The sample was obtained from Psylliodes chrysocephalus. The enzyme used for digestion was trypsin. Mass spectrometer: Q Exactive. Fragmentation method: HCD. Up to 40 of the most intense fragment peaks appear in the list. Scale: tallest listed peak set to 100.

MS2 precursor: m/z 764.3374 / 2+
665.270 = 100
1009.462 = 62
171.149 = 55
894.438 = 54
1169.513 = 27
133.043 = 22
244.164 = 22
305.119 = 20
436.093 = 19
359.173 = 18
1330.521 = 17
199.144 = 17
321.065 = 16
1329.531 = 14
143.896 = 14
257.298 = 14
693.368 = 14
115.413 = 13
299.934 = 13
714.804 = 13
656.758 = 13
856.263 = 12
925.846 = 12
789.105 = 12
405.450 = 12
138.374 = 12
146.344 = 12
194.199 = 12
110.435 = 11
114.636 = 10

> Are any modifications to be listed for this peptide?
Yes - carbamidomethylation on C3 and carbamidomethylation on C4.

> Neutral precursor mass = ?
1526.660 Da, i.e. (m/z − 1.00728) × 2.

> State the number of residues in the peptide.
A total of 15 residues.

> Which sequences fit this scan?
VVC[+57.0215]C[+57.0215]DGGSGPTGHPK
Certainty: very strong

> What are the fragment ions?
y13^2: 665.270
y11: 1009.462
a2: 171.149
y10: 894.438
y12: 1169.513
immonium C(cam): 133.043
y2: 244.164
internal C[+57.0215]C[+57.0215]D: 436.093
b3: 359.173
b2: 199.144
y13: 1329.531
y7: 693.368
y14^2: 714.804
y13-17^2: 656.758